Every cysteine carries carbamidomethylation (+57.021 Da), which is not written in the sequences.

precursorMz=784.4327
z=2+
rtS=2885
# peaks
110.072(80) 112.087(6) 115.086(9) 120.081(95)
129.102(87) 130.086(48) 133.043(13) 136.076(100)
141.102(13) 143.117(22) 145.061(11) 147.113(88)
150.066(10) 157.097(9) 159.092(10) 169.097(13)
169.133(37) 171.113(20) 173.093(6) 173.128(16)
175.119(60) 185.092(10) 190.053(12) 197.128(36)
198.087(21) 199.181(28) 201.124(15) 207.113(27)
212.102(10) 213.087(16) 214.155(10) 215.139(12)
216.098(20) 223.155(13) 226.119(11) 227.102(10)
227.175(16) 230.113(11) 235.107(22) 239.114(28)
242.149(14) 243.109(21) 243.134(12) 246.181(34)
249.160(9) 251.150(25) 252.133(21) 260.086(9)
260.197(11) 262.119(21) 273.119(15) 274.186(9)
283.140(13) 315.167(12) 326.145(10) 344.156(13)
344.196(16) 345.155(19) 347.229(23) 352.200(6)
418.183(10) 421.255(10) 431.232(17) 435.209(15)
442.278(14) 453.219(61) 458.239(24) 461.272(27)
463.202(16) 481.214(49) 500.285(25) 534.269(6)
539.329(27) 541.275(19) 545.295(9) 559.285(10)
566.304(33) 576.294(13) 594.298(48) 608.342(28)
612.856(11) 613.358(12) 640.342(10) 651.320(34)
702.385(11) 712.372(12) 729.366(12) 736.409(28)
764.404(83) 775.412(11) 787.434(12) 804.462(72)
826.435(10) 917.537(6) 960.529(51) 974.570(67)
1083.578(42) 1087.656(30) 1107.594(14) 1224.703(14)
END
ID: GGQTHLGLPVFNTVK
Est. probability: 99%
Next best: -
Molecular formula: C71H114N20O20 | Error: -0.6 ppm | Intensity explained: 67% | Bonds covered: 12 of 14 | Residues whose order the peaks leave open: G1-Q3
Identified fragments: Imm-H (110.072) | Imm-F (120.081) | y1-H2O (129.102) | y1-NH3 (130.086) | int LG-CO (143.117) | y1 (147.113) | int PV-CO (169.133) | int LG (171.113) | int TV-CO (173.128) | int PV (197.128) | int NT-H2O (198.087) | int TV (201.124) | int QT-H2O (212.102) | int NT (216.098) | int HL-CO (223.155) | int QT (230.113) | int TH (239.114) | b3 (243.109) | y2 (246.181) | int HL (251.150) | int FN (262.119) | int NTV (315.167) | b4-H2O (326.145) | b4 (344.156) | int PVF (344.196) | y3 (347.229) | int THL (352.200) | int HLGL (421.255) | b9^2 (431.232) | a5 (453.219) | int PVFN (458.239) | y4 (461.272) | b5-H2O (463.202) | b5 (481.214) | b11-H2O^2 (545.295) | int PVFNT (559.285) | a6 (566.304) | b6-H2O (576.294) | b6 (594.298) | y5 (608.342) | y11^2 (612.856) | y11^2+i (613.358) | b7 (651.320) | a8 (736.409) | b8 (764.404) | y7-NH3 (787.434) | y7 (804.462) | y8 (917.537) | b10 (960.529) | y9 (974.570) | y10 (1087.656) | b11 (1107.594) | y11 (1224.703)

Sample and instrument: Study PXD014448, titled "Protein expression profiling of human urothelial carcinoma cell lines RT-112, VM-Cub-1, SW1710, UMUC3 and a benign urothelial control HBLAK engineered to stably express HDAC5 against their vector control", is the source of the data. The sample material stems from Homo sapiens. Sample conditions: strain: SW1710; material: cultured cells; genotype: empty vector control; health: urothelial carcinoma; medium: DMEM GlutaMAX with 10% fetal calf serum. Peptides were produced with trypsin as the protease. MS/MS on Q Exactive, fragmentation by HCD.